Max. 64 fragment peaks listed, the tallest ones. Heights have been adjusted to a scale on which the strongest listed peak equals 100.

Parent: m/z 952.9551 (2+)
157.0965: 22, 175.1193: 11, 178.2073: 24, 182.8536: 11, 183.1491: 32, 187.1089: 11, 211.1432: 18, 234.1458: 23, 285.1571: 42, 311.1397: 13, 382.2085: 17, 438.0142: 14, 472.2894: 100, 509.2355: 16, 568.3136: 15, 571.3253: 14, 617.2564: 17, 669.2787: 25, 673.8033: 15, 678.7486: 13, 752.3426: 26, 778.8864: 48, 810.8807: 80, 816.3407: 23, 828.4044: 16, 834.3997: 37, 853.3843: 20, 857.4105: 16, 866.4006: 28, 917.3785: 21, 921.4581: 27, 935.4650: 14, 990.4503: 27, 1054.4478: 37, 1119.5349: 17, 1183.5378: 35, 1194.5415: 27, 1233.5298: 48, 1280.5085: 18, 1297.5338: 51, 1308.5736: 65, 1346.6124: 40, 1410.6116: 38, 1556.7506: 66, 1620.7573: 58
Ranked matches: {"GVQPILNEHTFC(cam)AGM(ox)SK": "99%"}
Elemental formula: C81H129N23O26S2
Calculated monoisotopic mass: 1903.8921 Da
Precursor mass error: +1.9 ppm
Explained intensity: 58%
Backbone bonds with an ion: 11 of 16
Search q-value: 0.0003
Source protein: Haptoglobin (HP, H9Z8D4)
Neutral mass: 1903.896 Da
Termini: one end was not made by the enzyme
Order not shown by the fragments: G1-V2, N7-E8, A13-M15, S16-K17
Peak identities: 234.1458 y2 +SK; 509.2355 y5 +AGM(ox); 669.2787 y6 +C(cam); 816.3407 y7 +F; 917.3785 y8 +T; 1054.4478 y9 +H; 1297.5338 y11 +NE; 1410.6116 y12 +L; 1620.7573 y14 +PI; 810.8807 y14++; 157.0965 b2 +GV; 285.1571 b3 +Q; 382.2085 b4 +P; 752.3426 y7-CH4SO; 853.3843 y8-CH4SO; 990.4503 y9-CH4SO; 1233.5298 y11-CH4SO; 1280.5085 y11-NH3; 1346.6124 y12-CH4SO; 1556.7506 y14-CH4SO; 778.8864 y14-CH4SO++; 866.4006 y15-NH3++

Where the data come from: The sample was sourced from Macaca mulatta. Recorded for this sample: material: depleted plasma; health: cortical injury of primary motor cortex; time: 14 days after injury (before second infusion). Proteolytic enzyme: trypsin. Run on Orbitrap Fusion Lumos, fragmented with HCD.